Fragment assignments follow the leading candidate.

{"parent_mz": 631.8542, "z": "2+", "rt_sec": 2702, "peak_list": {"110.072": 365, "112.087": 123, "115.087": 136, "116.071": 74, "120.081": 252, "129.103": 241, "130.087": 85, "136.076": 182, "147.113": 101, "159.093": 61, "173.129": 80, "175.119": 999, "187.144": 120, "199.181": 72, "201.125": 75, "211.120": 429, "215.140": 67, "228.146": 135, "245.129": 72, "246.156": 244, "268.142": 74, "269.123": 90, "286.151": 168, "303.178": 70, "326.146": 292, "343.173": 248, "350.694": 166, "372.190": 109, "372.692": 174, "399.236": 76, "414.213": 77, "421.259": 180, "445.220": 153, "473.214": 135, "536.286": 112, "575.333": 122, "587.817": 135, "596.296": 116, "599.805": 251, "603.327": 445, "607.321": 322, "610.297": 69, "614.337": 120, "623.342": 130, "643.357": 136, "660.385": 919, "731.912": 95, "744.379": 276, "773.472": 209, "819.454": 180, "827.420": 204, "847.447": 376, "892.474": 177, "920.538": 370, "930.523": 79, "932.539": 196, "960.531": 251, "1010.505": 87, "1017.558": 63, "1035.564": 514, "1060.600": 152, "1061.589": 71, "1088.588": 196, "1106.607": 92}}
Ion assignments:
  175.119 y1
  303.178 y2
  660.385 y5
  773.472 y6
  920.538 y7
  1035.564 y8
  228.146 b2
  343.173 b3
  603.327 b5
  350.694 b6²⁺
  847.447 b7
  960.531 b8
  1088.588 b9
  286.151 y2-NH3
  399.236 y3-NH3
  643.357 y5-NH3
  1017.558 y8-H2O
  211.120 b2-NH3
  326.146 b3-NH3
  473.214 b4-NH3
  536.286 b9-NH3²⁺
  575.333 a5
  819.454 a7
  932.539 a8
  1060.600 a9
  623.342 precursor-NH3²⁺
  245.129 internal-PF
  112.087 imm R-NH3
  120.081 imm F
Top hit: ARDFLPFLQR (confidence 99%)
PTMs: none
Formula: C59H91N17O14
Precursor mass error: +0.6 ppm
Explained intensity: 61%
Cleavages seen: 8 of 9
Precursor neutral mass: 1261.694 Da
Stretches of unproven order: A1-R2

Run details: The proteins were cleaved with trypsin. Frag. method: HCD.